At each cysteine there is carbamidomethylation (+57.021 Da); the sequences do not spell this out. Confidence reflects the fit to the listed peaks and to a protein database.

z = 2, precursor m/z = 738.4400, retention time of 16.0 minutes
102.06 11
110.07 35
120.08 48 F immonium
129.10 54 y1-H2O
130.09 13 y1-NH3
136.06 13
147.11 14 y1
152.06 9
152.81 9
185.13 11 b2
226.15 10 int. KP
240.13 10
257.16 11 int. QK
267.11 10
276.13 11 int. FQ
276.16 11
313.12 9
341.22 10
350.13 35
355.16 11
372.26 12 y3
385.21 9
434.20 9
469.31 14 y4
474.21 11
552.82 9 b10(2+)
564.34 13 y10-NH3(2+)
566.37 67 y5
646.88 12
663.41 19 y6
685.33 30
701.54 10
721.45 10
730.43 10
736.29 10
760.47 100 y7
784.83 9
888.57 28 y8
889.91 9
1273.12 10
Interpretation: LAFQQKPPPPPKK
Conf.: 0.99
Mass error: -0.4 ppm; Explained intensity: 58%; Bond coverage: 8 of 12; Protein match: ATP-dependent clpX-like chaperone, mitochondrial (CLPX, O76031); Location: 159-171; Precursor neutral mass: 1474.865 Da

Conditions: The sample under study is from Homo sapiens. Note that fragmentation was by HCD.